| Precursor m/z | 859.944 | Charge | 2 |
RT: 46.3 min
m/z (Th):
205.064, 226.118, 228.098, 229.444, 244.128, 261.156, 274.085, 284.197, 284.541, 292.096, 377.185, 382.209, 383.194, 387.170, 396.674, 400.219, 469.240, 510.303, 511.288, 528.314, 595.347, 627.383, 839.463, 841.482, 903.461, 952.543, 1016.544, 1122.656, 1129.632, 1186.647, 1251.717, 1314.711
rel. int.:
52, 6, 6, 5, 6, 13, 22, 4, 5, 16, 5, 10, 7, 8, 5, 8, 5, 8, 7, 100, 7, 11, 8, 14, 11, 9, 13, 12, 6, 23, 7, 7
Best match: M(+15.99)GSIQGLIEM(+15.99)VPGLNK (firm, 99%)
Mods: oxidation on M1 and oxidation on M10
Formula: C73H127N19O24S2
Intensity explained: 82%
Backbone bonds with an ion: 10 of 15
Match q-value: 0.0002
Species: Chlorobaculum tepidum
Order not shown by the fragments: M1-G2, E9-M10, P12-L14, N15-K16
Identified fragments:
205.064  b2
228.098  b3-CH4SO
244.128  y2-NH3
261.156  y2
274.085  b3-H2O
284.197  int(GLI)
292.096  b3
382.209  int(PGLN)
387.170  b4-H2O
469.240  b5-CH4SO
511.288  y5-NH3
528.314  y5
627.383  y6
839.463  y8-CH4SO
903.461  y8
952.543  y9-CH4SO
1016.544  y9
1122.656  y11-CH4SO
1129.632  y10
1186.647  y11
1314.711  y12

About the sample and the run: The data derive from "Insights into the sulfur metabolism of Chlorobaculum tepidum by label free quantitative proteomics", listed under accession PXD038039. Source species: Chlorobaculum tepidum TLS. The sample: material: extracellular sulfur globules; time: 20 hours post incubation. Peptides were produced with trypsin as the protease. The data were collected using HCD fragmentation.